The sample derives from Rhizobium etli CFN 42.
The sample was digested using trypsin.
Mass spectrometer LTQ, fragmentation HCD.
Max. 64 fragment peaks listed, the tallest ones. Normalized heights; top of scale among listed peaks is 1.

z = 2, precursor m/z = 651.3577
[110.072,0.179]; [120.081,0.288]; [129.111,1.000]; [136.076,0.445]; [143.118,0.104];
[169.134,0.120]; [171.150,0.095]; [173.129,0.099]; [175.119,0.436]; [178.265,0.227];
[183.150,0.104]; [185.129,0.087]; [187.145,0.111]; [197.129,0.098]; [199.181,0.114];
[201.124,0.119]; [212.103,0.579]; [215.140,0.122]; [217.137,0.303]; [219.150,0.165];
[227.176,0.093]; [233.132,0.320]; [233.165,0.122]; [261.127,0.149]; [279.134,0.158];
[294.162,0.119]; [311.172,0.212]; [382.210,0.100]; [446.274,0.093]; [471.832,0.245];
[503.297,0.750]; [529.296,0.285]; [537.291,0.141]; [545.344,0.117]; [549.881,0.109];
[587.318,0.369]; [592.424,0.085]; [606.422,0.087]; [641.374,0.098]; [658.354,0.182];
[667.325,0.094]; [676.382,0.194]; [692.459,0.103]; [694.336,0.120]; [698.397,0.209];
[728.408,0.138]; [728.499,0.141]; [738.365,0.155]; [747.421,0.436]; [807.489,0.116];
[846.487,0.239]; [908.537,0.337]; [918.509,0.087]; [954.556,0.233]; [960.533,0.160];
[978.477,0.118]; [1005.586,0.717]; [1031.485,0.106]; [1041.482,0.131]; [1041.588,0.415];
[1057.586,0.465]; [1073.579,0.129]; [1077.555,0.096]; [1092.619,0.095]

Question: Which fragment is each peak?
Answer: y1 (175.119), a2 (217.137), internal-PNV (311.172), internal-PNVA (382.210), y4 (446.274), y10++ (529.296), b5-H2O (537.291), y5 (545.344), y6 (676.382), y7 (747.421), y8 (846.487), y9 (960.533), y10 (1057.586)

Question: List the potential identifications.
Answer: MIPNVAMVSALR
Estimated confidence: 0.99
Alternatives: none